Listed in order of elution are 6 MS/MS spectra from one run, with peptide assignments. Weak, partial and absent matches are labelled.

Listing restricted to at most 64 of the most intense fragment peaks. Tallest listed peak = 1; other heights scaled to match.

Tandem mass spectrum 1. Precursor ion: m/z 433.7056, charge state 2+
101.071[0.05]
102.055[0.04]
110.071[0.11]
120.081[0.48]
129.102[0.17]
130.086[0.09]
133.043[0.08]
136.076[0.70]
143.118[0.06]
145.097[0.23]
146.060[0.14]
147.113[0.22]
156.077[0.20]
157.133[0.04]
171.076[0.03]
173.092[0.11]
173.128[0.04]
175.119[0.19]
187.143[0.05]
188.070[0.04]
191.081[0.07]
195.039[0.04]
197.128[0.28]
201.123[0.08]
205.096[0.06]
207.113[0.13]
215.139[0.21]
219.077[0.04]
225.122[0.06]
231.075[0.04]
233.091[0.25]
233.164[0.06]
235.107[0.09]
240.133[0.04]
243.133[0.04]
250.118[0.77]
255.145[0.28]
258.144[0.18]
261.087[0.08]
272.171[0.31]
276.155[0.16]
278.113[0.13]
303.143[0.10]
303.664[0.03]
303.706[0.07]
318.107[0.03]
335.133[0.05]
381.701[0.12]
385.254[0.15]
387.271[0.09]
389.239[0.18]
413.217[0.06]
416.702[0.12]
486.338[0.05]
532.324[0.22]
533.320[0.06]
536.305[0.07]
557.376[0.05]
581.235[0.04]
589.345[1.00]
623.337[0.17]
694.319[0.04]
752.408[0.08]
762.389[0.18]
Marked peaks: 136.076: imm. Y, 120.081: imm. F, 145.097: a2, 156.077: y1, 173.092: b2, 110.071: imm. H, 303.143: y2, 581.235: y4, 694.319: y5
Sequences that fit:
- TALYDFH: speculative

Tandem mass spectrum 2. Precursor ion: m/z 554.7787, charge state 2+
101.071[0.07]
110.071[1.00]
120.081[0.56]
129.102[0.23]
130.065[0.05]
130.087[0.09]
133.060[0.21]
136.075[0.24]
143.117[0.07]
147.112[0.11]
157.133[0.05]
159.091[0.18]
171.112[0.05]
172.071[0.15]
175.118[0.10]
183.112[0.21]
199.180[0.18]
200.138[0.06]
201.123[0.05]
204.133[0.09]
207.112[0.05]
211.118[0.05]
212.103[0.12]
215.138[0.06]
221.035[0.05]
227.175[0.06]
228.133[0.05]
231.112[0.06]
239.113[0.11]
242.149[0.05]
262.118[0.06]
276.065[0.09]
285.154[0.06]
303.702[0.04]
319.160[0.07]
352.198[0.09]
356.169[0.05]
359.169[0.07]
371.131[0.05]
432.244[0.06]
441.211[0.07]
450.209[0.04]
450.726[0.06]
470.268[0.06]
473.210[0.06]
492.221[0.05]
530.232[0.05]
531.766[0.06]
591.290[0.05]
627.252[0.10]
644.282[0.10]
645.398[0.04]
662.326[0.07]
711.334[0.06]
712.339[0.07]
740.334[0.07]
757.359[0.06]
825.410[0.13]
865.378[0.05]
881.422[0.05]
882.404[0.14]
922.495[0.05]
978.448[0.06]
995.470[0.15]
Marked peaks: 120.081: imm. F, 129.102: y1-H2O, 147.112: y1, 130.087: y1-NH3, 143.117: a2, 285.154: b3, 432.244: y4, 200.138: y2-H2O, 171.112: b2, 201.123: y2-NH3
Sequences that fit:
- LGNNFMVDAK: fair

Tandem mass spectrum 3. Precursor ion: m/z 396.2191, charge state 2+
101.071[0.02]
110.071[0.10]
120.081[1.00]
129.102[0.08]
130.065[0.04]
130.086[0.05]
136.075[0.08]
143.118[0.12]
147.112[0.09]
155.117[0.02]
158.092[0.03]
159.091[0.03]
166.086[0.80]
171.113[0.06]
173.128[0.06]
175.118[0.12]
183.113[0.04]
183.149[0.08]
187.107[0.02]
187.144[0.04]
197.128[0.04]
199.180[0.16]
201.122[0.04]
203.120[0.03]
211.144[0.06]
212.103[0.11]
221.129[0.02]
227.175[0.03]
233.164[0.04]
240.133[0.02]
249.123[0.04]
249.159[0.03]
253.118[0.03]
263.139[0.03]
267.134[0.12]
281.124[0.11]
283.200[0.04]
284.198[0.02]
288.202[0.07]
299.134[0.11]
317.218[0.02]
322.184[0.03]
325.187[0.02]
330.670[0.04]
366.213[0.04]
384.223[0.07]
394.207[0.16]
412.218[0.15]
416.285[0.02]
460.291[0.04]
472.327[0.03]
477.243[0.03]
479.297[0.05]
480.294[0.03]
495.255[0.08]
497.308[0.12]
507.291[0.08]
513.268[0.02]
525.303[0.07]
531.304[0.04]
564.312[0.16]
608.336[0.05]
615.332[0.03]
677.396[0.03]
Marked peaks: 120.081: imm. F, 166.086: y1, 394.207: b5-H2O, 412.218: b5, 497.308: a6, 267.134: y2, 299.134: internal-PGGS, 212.103: internal-PGG, 507.291: b6-H2O, 183.149: a2, 384.223: a5, 525.303: b6, 173.128: internal-SI-CO, 211.144: b2, 608.336: b7-H2O, 201.122: internal-SI, 249.123: y2-H2O, 183.113: internal-SI-H2O, 513.268: internal-PGGSIT, 325.187: b4
Sequences that fit:
- LPGGSITF: tentative
- LPGGSLTF: tentative

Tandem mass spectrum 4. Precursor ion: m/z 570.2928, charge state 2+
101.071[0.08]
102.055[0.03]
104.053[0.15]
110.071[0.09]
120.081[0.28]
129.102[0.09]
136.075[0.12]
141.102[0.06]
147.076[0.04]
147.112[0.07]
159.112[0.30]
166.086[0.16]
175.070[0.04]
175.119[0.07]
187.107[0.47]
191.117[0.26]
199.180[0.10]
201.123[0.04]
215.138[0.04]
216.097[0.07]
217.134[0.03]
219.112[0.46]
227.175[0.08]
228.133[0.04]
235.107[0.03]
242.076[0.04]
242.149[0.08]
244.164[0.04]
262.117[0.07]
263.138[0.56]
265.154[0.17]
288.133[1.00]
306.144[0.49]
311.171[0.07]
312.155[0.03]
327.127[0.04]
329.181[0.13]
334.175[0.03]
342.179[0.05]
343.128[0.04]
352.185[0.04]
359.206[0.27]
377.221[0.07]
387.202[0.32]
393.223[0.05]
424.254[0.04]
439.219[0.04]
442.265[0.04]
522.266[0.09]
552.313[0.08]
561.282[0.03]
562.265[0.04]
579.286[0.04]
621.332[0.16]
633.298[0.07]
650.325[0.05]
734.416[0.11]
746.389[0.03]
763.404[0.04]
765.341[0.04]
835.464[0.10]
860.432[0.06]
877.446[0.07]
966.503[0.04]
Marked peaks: 263.138: y2, 120.081: imm. F, 166.086: y1, 110.071: imm. H, 101.071: a1, 633.298: b6-NH3, 877.446: b8, 860.432: b8-NH3, 393.223: internal-AHLA, 650.325: b6, 763.404: b7, 562.265: b5-NH3, 579.286: b5, 746.389: b7-NH3, 102.055: imm. E, 561.282: precursor-H2O++
Sequences that fit:
- QEAHLALNPF: firm
Modifications: none | Calculated mass: 1138.5771 Da | Bonds covered: 5 of 9

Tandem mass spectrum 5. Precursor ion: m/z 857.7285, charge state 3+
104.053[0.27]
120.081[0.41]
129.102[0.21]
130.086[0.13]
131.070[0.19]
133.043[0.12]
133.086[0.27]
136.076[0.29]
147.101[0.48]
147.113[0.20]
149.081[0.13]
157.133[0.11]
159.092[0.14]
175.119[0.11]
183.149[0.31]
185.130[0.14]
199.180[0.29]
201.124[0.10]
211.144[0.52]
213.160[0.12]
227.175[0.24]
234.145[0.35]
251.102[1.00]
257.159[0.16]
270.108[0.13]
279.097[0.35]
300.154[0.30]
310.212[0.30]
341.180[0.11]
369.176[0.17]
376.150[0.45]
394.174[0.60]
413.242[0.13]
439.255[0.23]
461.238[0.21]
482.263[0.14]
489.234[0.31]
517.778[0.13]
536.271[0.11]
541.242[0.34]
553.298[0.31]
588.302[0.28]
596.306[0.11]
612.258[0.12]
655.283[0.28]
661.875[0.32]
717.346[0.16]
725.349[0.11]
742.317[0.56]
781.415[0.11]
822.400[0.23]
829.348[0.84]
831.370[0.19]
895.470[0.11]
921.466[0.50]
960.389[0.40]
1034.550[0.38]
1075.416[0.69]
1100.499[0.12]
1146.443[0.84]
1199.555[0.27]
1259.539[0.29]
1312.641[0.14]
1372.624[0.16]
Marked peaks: 251.102: a2, 829.348: y7, 1146.443: y10, 1075.416: y9, 394.174: y3, 742.317: y6, 211.144: internal-PL, 376.150: b3, 120.081: imm. F, 960.389: y8, 279.097: b2, 234.145: y2, 541.242: y4, 183.149: internal-PL-CO, 553.298: internal-PLVEN, 489.234: b4, 310.212: internal-PLV, 300.154: internal-IAD, 136.076: imm. Y, 1259.539: y11, 199.180: internal-LI-CO, 588.302: b5, 655.283: y5, 104.053: imm. M, 1199.555: b11, 227.175: internal-LI, 439.255: internal-PLVE, 461.238: a4, 129.102: y1-H2O, 147.113: y1, 369.176: internal-PDGV, 717.346: b6, 1372.624: y12, 185.130: internal-IA, 482.263: internal-PDGVL, 1312.641: b12, 130.086: y1-NH3, 413.242: internal-LIAD, 270.108: internal-PDG, 133.043: imm. C(cam), 213.160: internal-LV, 157.133: internal-IA-CO
Sequences that fit:
- DYPLVENPDGVLIADMSSNFC[+57.0215]SK: firm
Modifications: carbamidomethylation on C21 | Calculated mass: 2570.1669 Da | Bonds covered: 17 of 22

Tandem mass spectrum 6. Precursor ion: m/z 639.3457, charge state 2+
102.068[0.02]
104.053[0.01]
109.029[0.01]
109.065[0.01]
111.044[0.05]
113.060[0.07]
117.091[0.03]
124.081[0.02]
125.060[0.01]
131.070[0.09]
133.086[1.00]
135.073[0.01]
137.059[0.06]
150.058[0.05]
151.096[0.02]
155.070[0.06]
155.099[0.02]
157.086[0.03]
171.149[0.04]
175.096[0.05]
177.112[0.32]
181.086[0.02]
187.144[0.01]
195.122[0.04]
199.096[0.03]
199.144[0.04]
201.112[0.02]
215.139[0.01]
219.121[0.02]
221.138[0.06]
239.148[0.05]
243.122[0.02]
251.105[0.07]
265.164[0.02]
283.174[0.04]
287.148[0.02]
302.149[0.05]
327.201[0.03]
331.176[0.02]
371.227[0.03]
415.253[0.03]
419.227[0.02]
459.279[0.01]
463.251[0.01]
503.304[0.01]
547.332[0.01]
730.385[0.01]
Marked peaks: 251.105: y2, 150.058: y1, 171.149: a2, 199.144: b2, 104.053: imm. M, 730.385: b7
Sequences that fit:
- VVMATDLLALTM: fair

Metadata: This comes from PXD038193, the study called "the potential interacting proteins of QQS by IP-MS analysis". Sample: Arabidopsis thaliana. The study looks for proteins that interact with QQS in Arabidopsis anthers at flower stages 12-15. Anthers from plants overexpressing tagged QQS (35S:QQS-Flag or 35S:QQS-GFP) and from wild type were immunoprecipitated with anti-FLAG or anti-GFP and analysed by MS. Wild type serves as the background control for each tag. Recorded for this sample: material: anthers; time: flower stage 12-15; genotype: wild type; extract: anti-FLAG immunoprecipitation. Digestion enzyme: trypsin. Instrument: LTQ, HCD.